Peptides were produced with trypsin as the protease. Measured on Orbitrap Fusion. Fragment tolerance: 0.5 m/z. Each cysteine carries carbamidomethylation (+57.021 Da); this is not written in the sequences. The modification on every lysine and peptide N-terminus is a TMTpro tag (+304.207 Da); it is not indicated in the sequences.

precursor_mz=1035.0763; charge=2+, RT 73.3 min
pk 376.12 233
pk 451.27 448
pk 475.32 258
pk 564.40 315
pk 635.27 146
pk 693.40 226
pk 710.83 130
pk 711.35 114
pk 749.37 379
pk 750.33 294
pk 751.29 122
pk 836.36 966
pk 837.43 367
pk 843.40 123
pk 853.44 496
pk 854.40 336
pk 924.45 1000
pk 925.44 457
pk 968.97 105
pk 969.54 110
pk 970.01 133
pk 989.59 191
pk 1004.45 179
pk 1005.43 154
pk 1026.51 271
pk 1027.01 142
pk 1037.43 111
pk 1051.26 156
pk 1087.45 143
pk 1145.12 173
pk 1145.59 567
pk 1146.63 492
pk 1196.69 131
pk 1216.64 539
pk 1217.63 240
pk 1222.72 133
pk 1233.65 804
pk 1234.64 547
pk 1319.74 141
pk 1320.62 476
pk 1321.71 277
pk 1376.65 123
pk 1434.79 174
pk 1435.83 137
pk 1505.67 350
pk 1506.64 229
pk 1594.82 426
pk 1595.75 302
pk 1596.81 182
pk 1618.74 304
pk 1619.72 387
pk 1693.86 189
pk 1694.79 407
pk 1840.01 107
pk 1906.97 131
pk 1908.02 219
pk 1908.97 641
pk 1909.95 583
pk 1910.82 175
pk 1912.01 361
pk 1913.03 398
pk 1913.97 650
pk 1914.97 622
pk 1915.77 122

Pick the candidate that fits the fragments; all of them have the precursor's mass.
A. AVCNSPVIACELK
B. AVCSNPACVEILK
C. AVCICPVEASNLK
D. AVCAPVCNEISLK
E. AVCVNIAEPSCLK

A, AVCNSPVIACELK. Matching the b and y ions to the spectrum gives 21 for A, 13 for B, 14 for C, 10 for D and 11 for E.

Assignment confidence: secure, 99%
Annotation:
376.12 b1
451.27 y1
475.32 b2
564.40 y2
635.27 b3
693.40 y3
749.37 b4
836.36 b5
837.43 b5 13C
853.44 y4
854.40 y4 13C
924.45 y5
925.44 y5 13C
1027.01 p-NH3++
1037.43 y6
1145.59 b8
1146.63 b8 13C
1216.64 b9
1217.63 b9 13C
1233.65 y8
1234.64 y8 13C
1320.62 y9
1321.71 y9 13C
1376.65 b10
1434.79 y10
1435.83 y10 13C
1505.67 b11
1506.64 b11 13C
1594.82 y11
1595.75 y11 13C
1618.74 b12
1693.86 y12